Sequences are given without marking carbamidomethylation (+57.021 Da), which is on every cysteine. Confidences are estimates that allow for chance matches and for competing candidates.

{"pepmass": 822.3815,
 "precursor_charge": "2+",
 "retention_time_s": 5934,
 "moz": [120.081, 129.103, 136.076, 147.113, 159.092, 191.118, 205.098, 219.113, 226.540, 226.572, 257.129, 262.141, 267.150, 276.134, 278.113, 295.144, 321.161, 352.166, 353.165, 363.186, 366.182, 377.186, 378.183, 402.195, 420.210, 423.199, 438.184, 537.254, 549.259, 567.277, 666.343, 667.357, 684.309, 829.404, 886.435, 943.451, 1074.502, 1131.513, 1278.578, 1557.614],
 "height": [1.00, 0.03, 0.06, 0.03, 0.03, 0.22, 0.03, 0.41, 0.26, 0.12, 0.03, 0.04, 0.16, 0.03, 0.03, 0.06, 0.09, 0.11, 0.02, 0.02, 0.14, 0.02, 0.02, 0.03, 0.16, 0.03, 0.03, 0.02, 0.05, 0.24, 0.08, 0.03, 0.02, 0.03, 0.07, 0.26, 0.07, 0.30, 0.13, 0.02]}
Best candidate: FAFFGMGGYVFGTDK 0.99
Chemical formula: C80H106N16O20S
Theoretical neutral mass: 1642.7490 Da
Precursor error: -0.3 ppm
Share of listed intensity explained: 84%
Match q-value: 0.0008
Identified fragments:
120.081 imm(F)
129.103 y1-H2O+
136.076 imm(Y)
147.113 y1+
191.118 a2+
205.098 internal FG
219.113 b2+
262.141 y2+
267.150 internal FF-CO
278.113 internal GGY
295.144 internal FF
352.166 internal FFG
363.186 y3+
366.182 b3+
402.195 y4-H2O+
420.210 y4+
423.199 internal AFFG
549.259 y5-H2O+
567.277 y5+
666.343 y6+
829.404 y7+
886.435 y8+
943.451 y9+
1074.502 y10+
1131.513 y11+
1278.578 y12+

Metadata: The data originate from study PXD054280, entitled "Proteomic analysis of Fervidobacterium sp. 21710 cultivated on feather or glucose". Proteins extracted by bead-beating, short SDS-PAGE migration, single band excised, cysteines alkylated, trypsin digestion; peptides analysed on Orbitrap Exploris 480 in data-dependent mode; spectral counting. Conditions of this sample: organism: Fervidobacterium sp; strain: DSM 21710; genome: CP126500. Proteins were digested with trypsin. Analysis was carried out on Orbitrap Exploris 480.